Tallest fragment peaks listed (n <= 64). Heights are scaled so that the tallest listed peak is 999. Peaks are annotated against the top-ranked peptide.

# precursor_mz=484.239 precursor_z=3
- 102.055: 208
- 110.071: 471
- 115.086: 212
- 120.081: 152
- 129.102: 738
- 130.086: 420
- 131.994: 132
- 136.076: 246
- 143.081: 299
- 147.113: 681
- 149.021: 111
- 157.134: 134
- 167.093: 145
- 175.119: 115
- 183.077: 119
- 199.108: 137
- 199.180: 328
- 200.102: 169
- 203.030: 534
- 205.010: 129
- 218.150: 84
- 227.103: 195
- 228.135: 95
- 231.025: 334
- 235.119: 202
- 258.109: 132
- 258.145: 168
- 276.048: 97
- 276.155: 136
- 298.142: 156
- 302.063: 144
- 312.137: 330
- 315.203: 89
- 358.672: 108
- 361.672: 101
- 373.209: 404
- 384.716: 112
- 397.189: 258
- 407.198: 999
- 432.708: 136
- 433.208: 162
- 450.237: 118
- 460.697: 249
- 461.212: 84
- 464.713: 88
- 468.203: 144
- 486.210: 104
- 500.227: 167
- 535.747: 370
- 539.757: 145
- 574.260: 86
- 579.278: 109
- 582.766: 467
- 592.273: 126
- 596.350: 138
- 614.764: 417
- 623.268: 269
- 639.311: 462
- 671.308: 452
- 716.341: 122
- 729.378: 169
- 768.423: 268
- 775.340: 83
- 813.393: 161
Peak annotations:
- y1-18, 129.102
- y1, 147.113
- immonium H, 110.071
- y1-17, 130.086
- y3, 373.209
- b4^2+, 312.137
- b4, 623.268
- b6^2+, 397.189
- immonium Y, 136.076
- immonium E, 102.055
- y7, 729.378
- y2-18, 258.145
- a1, 167.093
- b9^2+, 539.757
- b3-18, 468.203
- b7^2+, 432.708
- y2, 276.155
- b10-18^2+, 579.278
- b3, 486.210
- b5^2+, 361.672
Interpretation: H[+57.0215]YQHVAAVDPEK
Confidence: 65%
Other contenders: [+57.0215]-HYQHVAAVDPEK (5%); none of these (30%)
Neutral mass: 1449.695 Da

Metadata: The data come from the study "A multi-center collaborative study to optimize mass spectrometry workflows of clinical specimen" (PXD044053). The biological material was derived from Homo sapiens. Protease: trypsin. For these spectra the fragmentation method was HCD.